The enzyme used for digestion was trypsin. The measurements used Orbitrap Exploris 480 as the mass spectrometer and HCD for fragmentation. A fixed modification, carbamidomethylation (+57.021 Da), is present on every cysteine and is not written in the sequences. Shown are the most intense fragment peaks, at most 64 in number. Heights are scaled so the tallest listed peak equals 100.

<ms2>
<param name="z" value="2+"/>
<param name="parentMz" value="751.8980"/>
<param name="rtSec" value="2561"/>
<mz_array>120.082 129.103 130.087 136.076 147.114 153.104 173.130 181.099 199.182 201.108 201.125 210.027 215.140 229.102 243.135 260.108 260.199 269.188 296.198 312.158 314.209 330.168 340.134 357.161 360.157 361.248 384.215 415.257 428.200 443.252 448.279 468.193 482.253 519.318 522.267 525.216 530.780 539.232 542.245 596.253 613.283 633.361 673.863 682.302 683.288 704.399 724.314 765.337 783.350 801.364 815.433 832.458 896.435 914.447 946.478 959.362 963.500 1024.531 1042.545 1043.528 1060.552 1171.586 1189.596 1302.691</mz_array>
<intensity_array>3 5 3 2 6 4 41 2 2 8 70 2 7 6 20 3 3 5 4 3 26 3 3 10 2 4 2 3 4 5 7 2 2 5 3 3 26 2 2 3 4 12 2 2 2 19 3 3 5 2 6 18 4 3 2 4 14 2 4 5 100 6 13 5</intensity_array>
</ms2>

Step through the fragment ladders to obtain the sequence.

The precursor ion at m/z 751.8980 carries charge 2+, so its neutral mass is 1501.781 Da.

Beginning at water plus a proton (19.018), read the y ions from the C-terminus:
y1 147.114: +128.096 = K
y2 260.199: +113.085 = L/I
y3 361.248: +101.049 = T
y4 448.279: +87.031 = S
y5 519.318: +71.039 = A
y6 633.361: +114.043 = N
y7 704.399: +71.038 = A
y8 832.458: +128.059 = Q
y9 963.500: +131.042 = M
y10 1060.552: +97.052 = P
y11 1189.596: +129.044 = E
y12 1302.691: +113.095 = L/I
The whole peptide (MH+) lies 200.10 above the last y ion, matching a mass that would fit A + E, or L/I + S, or T + V

b series (read from the N-terminus; start 1.007, a proton):
b2 201.125: +200.118 = a mass that would fit L/I + S, or T + V
b3 314.209: +113.084 = L/I
b4 443.252: +129.043 = E

Sequence with mass gaps: [gap 200.118]LEPMQANASTLK. L stands for leucine or isoleucine, which have the same mass.

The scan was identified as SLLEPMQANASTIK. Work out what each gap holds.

200.118: SL, 200.116 by calculation
Total: 1501.781 Da calculated, 1501.781 Da from the precursor.

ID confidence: 0.99
Matched peaks: 1060.552 [y10], 201.125 [b2], 173.130 [a2], 314.209 [b3], 530.780 [y10(2+)], 243.135 [int LE], 704.399 [y7], 832.458 [y8], 963.500 [y9], 1189.596 [y11], 633.361 [y6], 357.161 [int PMQ], 201.108 [int PM-CO], 215.140 [int TI], 448.279 [y4], 1171.586 [y11-H2O], 147.114 [y1], 815.433 [y8-NH3], 229.102 [int PM], 1302.691 [y12], 519.318 [y5], 443.252 [b4], 129.103 [y1-H2O], 1043.528 [y10-NH3], 613.283 [int PMQANA], 1042.545 [y10-H2O], 296.198 [b3-H2O], 428.200 [int PMQA], 361.248 [y3], 415.257 [a4], 130.087 [y1-NH3], 260.199 [y2], 522.267 [y10-NH3(2+)], 260.108 [int MQ], 946.478 [y9-NH3], 542.245 [int PMQAN], 482.253 [y9(2+)]